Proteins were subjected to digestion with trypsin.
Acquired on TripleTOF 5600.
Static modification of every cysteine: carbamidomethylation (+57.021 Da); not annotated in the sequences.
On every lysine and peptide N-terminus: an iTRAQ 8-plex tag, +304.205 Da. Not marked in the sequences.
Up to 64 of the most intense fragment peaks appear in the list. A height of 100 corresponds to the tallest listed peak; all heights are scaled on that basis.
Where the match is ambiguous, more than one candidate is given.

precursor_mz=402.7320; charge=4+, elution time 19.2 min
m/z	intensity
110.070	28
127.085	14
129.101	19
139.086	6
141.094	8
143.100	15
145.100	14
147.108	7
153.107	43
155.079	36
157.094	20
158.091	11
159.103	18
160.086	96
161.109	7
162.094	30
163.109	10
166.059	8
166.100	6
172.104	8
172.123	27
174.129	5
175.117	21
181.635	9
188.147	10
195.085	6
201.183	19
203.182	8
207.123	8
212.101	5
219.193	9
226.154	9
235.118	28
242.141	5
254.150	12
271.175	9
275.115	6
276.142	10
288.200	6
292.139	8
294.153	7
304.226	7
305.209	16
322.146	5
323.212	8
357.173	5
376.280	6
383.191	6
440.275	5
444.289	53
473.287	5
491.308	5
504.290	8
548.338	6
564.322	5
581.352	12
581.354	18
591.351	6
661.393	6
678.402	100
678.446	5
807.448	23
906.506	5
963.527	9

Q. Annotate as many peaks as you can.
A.
110.070  Imm-H
158.091  y1-NH3
175.117  y1
212.101  int GPG
254.150  int PGV
271.175  y2-NH3
288.200  y2
292.139  int PHG
294.153  int HGV
305.209  cleaved tag
376.280  a1
383.191  int PGVE
444.289  y4
491.308  b2
504.290  int PHGVL
564.322  y5-NH3
581.352  y5
678.402  y6
906.506  y8
963.527  y9

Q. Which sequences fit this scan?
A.
1. VSGPGVEPHGVLR	99%

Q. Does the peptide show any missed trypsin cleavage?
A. The peptide contains none.

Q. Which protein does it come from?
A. Filamin-C (Flnc, Q8VHX6), residues 1256 to 1268.

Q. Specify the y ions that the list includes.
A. y1, y2, y4, y5, y6, y8 and y9.